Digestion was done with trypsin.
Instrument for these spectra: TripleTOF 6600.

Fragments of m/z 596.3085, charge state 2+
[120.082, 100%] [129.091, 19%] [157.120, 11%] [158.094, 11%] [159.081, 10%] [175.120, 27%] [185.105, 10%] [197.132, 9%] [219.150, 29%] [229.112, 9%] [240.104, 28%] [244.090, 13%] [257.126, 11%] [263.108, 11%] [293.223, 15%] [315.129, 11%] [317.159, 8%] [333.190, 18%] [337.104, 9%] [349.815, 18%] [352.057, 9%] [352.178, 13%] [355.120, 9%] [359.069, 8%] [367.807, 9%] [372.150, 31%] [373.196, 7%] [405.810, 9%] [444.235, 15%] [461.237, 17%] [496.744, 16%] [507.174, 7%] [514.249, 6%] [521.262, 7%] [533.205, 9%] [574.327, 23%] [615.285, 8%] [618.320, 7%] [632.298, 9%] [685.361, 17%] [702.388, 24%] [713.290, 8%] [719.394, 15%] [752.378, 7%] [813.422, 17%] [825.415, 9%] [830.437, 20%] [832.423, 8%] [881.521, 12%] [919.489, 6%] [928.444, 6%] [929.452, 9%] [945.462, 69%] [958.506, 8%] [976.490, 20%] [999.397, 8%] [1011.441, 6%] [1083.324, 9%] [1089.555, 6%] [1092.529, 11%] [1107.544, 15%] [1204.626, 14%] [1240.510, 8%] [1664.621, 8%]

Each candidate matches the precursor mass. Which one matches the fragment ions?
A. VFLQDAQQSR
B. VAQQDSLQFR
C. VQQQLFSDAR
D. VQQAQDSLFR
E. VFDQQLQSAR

E, VFDQQLQSAR.

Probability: 0.99
Peaks accounted for: 175.120 (y(1)+), 333.190 (y(3)+), 461.237 (y(4)+), 574.327 (y(5)+), 702.388 (y(6)+), 830.437 (y(7)+), 945.462 (y(8)+), 1092.529 (y(9)+), 158.094 (y(1)-NH3+), 685.361 (y(6)-NH3+), 813.422 (y(7)-NH3+), 928.444 (b(8)-H2O+), 929.452 (b(8)-NH3+), 219.150 (a(2)+), 244.090 (DQ internal), 372.150 (DQQ internal), 120.082 (immonium F)